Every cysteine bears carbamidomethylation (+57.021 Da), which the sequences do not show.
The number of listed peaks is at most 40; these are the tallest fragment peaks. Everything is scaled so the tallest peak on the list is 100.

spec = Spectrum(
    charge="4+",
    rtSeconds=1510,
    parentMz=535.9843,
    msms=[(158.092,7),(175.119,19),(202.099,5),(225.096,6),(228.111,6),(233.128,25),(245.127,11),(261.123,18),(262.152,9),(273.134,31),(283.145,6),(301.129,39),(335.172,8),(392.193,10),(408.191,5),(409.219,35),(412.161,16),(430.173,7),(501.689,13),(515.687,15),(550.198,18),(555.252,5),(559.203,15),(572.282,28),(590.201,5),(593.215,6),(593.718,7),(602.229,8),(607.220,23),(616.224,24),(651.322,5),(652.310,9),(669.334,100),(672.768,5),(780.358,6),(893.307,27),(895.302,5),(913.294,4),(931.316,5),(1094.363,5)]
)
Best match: HYECSTDHSNLQPYFSR
Conf.: 99%
Modified residues: only the fixed ones
Molecular formula: C92H129N27O31S
Calculated mass: 2139.9069 Da
Precursor error: +0.6 ppm
Observed mass: 2139.908 Da
Residues the ladder does not order: H1-Y2, S5-D7
Matched peaks: 175.12 is y1, 262.15 is y2, 409.22 is y3, 572.28 is y4, 669.33 is y5, 335.17 is y5++, 301.13 is b2, 430.17 is b3, 590.20 is b4, 893.31 is b7, 515.69 is b8++, 559.20 is b9++, 616.22 is b10++, 672.77 is b11++, 158.09 is y1-NH3, 245.13 is y2-NH3, 392.19 is y3-NH3, 555.25 is y4-NH3, 651.32 is y5-H2O, 652.31 is y5-NH3, 412.16 is b3-H2O, 550.20 is b9-H2O++, 607.22 is b10-H2O++, 273.13 is a2, 225.10 is int. HS, 233.13 is int. PY-CO, 261.12 is int. PY, 408.19 is int. PYF

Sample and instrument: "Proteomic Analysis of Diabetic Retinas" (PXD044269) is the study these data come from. The specimen is from Mus musculus. The study asks how diabetes changes the retinal proteome and O-glycoproteome in mice. Retinas from streptozotocin-induced diabetic and vehicle-treated control mice were taken 12 weeks after injection and analysed by global GeLC-MS/MS proteomics, with a separate O-glycan enriched workflow. Sample details: strain: C57BL/6J; material: retina; extract: global proteome (no glycan enrichment). Proteins were subjected to digestion with trypsin. MS/MS acquired on LTQ Orbitrap Velos.